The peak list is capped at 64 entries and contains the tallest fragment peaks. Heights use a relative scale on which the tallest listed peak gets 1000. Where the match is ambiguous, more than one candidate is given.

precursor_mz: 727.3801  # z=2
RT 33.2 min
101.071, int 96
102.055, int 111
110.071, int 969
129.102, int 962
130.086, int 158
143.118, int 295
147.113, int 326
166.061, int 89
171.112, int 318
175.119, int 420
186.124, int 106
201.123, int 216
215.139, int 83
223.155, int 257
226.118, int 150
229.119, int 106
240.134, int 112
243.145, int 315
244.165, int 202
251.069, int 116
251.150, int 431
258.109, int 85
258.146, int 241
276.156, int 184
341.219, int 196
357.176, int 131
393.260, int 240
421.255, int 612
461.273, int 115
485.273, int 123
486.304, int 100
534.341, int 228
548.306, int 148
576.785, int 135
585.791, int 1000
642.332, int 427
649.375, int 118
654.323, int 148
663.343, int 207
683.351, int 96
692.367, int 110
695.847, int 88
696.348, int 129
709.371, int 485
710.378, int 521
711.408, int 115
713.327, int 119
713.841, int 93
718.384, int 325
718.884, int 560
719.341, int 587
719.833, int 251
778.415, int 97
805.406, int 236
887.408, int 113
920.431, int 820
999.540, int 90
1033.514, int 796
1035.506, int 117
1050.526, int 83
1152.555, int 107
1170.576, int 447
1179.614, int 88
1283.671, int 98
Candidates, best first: {"AVIHIDEQSGKEK": "high"}
Mods: none
Error: -8.0 ppm
Share of listed intensity explained: 69%
Bonds covered: 11 of 12
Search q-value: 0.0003
Protein's organism: Homo sapiens
What each peak is: 101.071 [Imm-Q], 102.055 [Imm-E], 110.071 [Imm-H], 129.102 [y(1)-18], 130.086 [y(1)-17], 143.118 [a(2)], 147.113 [y(1)], 171.112 [b(2)], 186.124 [int(GK)], 201.123 [int(ID-28)], 223.155 [int(IH-28)], 229.119 [int(ID)], 251.150 [int(IH)], 258.109 [int(EQ)], 258.146 [y(2)-18], 276.156 [y(2)], 393.260 [a(4)], 421.255 [b(4)], 461.273 [y(4)], 534.341 [b(5)], 548.306 [y(5)], 576.785 [y(10)-18^2], 585.791 [y(10)^2], 642.332 [y(11)^2], 649.375 [b(6)], 654.323 [b(12)^2], 683.351 [y(12)-17^2], 718.384 [p-18^2], 718.884 [p-17^2], 778.415 [b(7)], 805.406 [y(7)], 920.431 [y(8)], 1033.514 [y(9)], 1050.526 [b(10)], 1152.555 [y(10)-18], 1170.576 [y(10)], 1283.671 [y(11)]

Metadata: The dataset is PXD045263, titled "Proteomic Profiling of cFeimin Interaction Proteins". The specimen is from Homo sapiens. Recorded for this sample: strain: HSkMC; material: skeletal muscle cells; genotype: overexpression of Flag-tagged cFeimin; treatment: adenoviral infection; bait Flag-cFeimin; time: 48 h differentiation; extract: anti-Flag (DYKDDDK) agarose pull-down; fraction: gel region 75-150 kDa. The peptides come from proteins digested with trypsin. The spectra come from Orbitrap Fusion, and fragmentation was by HCD.